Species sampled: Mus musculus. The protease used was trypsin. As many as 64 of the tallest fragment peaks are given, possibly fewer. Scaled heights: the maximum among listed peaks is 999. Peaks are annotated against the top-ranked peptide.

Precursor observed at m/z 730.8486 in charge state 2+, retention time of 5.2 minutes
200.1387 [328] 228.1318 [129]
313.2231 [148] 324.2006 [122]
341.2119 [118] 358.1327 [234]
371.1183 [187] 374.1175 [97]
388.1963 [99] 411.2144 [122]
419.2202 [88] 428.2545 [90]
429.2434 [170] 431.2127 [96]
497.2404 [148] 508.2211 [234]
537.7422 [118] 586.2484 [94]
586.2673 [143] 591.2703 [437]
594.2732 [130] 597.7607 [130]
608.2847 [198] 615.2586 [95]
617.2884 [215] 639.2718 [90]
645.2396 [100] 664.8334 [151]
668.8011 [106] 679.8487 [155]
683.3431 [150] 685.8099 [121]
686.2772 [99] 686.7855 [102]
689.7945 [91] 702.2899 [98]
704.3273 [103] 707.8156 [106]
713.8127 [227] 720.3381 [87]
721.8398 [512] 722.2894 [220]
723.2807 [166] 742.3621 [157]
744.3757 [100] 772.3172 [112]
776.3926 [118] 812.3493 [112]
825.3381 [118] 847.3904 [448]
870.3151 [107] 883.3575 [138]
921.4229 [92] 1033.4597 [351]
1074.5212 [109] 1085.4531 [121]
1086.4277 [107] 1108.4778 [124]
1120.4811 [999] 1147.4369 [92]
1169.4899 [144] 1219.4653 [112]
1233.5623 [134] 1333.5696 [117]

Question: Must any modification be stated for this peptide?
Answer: None.

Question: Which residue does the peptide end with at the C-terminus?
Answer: K (lysine).

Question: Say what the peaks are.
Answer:
mz,ion
200.1387,a2
228.1318,b2
313.2231,a3
341.2119,b3
358.1327,internal DGNA
411.2144,b4-NH3
419.2202,y4
428.2545,b4
508.2211,y10-H2O(2+)
591.2703,y6
608.2847,y12-H2O(2+)
617.2884,y12(2+)
664.8334,y13-H2O(2+)
702.2899,y7-NH3
721.8398,prec-H2O(2+)
742.3621,b7
847.3904,y8
1033.4597,y10
1120.4811,y11
1233.5623,y12

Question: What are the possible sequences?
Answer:
1) NLLSGEQQDGNASK (confident)

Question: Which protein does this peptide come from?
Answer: Slx-like 1 (Slxl1, Q9D515), residues 60 to 73 (other genes whose proteins hold it: 2).